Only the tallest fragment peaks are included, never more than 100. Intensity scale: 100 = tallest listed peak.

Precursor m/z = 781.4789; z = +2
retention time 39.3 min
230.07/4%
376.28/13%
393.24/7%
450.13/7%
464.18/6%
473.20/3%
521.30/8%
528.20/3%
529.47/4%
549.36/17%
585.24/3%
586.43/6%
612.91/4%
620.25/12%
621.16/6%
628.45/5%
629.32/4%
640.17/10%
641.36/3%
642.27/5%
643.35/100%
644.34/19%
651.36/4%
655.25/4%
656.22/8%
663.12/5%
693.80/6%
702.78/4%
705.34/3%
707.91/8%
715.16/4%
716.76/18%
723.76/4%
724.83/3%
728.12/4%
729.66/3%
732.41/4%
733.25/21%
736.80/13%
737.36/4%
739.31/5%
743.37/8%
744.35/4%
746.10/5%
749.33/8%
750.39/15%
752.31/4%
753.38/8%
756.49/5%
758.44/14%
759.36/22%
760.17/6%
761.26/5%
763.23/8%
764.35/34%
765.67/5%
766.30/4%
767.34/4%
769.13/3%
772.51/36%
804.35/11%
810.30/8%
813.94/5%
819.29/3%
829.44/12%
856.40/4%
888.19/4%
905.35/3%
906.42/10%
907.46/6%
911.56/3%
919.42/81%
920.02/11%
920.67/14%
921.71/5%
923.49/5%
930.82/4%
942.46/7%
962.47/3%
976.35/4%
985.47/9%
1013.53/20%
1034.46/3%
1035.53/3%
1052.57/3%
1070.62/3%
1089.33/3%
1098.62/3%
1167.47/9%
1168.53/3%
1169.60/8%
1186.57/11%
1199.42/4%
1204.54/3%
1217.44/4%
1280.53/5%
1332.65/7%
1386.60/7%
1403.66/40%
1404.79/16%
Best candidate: [+229.1629]-YGVAIADGPLK[+229.1629], 99%
Chemical formula: C67[13C]8H122N14[15N]2O19
Monoisotopic mass: 1560.9281 Da
Bonds covered: 9 of 10
Protein's organism: Escherichia coli
Peptide ends: one end was not made by the enzyme
Ion assignments: [(376.28, "y1"), (393.24, "b1"), (450.13, "b2"), (521.30, "a3"), (549.36, "b3"), (586.43, "y3"), (620.25, "b4"), (621.16, "b4 iso1"), (643.35, "y4"), (644.34, "y4 iso1"), (705.34, "a5"), (733.25, "b5"), (758.44, "y5"), (772.51, "prec-H2O 2+"), (804.35, "b6"), (829.44, "y6"), (919.42, "b7"), (942.46, "y7"), (1013.53, "y8"), (1169.60, "y10"), (1186.57, "b10")]

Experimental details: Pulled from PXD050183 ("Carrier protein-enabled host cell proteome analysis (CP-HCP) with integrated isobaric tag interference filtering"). Source species: Escherichia coli. Conditions of this sample: strain: DH5-alpha; material: cell lysate digest; medium: LB broth. The digesting enzyme was trypsin. MS2 spectra: CID, acquired on Orbitrap Fusion. Fragment tolerance: 0.5 m/z.